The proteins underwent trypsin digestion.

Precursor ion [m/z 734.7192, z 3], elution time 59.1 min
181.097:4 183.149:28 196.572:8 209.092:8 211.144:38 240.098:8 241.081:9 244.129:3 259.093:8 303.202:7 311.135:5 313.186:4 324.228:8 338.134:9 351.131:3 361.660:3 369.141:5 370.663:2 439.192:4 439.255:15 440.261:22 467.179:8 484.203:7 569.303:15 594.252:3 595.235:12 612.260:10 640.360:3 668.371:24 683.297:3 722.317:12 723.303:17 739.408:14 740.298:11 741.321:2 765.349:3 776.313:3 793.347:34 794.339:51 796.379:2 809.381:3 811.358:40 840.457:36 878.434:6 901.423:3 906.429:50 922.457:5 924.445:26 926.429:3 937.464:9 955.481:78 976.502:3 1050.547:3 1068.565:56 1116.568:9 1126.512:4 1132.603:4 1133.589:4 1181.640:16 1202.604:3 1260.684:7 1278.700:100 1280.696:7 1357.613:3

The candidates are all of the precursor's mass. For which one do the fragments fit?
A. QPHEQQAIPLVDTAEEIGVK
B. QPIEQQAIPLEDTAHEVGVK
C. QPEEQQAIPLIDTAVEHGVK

Answer: C, QPEEQQAIPLIDTAVEHGVK.

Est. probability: 99%
Assignments:
183.149 → internal IP-CO
209.092 → b2-NH3
211.144 → internal IP
241.081 → internal EE-H2O
259.093 → internal EE
303.202 → y3
313.186 → internal QAI
324.228 → internal IPL
338.134 → b3-NH3
439.255 → internal PLID
440.261 → y4
467.179 → b4-NH3
484.203 → b4
569.303 → y5
594.252 → b5-H2O
595.235 → b5-NH3
612.260 → b5
668.371 → y6
683.297 → internal PEEQQA
739.408 → y7
793.347 → b7-H2O
811.358 → b7
840.457 → y8
906.429 → b8-H2O
924.445 → b8
937.464 → y9-H2O
955.481 → y9
1050.547 → y10-H2O
1068.565 → y10
1116.568 → b10-H2O
1181.640 → y11
1260.684 → y12-H2O
1278.700 → y12